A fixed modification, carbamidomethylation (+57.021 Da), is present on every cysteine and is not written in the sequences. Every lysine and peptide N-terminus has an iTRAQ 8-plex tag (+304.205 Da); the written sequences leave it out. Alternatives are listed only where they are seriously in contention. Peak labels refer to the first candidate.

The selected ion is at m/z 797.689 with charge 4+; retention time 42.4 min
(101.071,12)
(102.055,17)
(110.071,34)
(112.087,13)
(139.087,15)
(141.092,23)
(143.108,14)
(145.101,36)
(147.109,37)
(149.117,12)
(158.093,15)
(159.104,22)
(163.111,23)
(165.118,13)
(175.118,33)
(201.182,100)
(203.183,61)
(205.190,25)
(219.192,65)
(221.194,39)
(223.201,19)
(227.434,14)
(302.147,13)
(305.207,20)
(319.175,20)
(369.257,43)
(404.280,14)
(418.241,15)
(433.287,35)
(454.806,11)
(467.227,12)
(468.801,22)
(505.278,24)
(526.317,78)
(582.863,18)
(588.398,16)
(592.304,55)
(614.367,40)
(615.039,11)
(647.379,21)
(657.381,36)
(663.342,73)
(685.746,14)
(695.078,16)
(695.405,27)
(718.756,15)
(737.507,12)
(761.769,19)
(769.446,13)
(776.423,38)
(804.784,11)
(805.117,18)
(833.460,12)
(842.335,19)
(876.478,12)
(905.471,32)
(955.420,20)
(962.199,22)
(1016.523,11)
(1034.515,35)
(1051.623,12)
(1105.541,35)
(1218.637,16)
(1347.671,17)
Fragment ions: 101.07: imm Q; 102.06: imm E; 112.09: imm R-NH3; 158.09: y1-NH3; 175.12: y1; 302.15: y3-NH3; 319.18: y3; 369.26: b1^2; 418.24: y4; 433.29: b2^2; 468.80: b3^2; 505.28: y5; 526.32: b4^2; 582.86: b5^2; 592.30: y6; 614.37: b8^3; 647.38: b6^2; 657.38: b9^3; 663.34: y7; 695.08: b10^3; 718.76: b11^3; 737.51: b1; 761.77: b12^3; 776.42: y8; 804.78: b13^3; 805.12: b13^3 iso1; 905.47: y9; 1034.52: y10; 1051.62: b4; 1105.54: y11; 1218.64: y12; 1347.67: y13
Rank 1: KQADLEKDELAEELASSVSGR
Estimated confidence: 99%
Runners-up: -
Modifications: only the fixed ones | Calculated monoisotopic mass: 3186.7500 Da | Explained intensity: 52% | Cleavages seen: 18 of 20 | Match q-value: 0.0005 | Observed mass: 3186.727 Da | Residues whose order the peaks leave open: K7-D8, S19-G20
Probable second peptide in the scan: VLAVNQENEHLMEDYER, charge 3, m/z 798.39; its peaks: 467.23: y3; 588.40: b3; 842.34: y6; 955.42: y7

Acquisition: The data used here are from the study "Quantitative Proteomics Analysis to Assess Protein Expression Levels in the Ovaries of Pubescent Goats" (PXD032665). Species of origin: Capra hircus. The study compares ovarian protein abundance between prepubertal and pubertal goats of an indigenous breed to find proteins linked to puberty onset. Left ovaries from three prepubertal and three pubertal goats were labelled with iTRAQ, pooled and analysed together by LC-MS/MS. Experimental condition: strain: Anhui white goat; material: ovary; itraq mix: prepubertal and pubertal ovaries. Protease for the digest: trypsin. The experiment used Q Exactive HF as its mass spectrometer.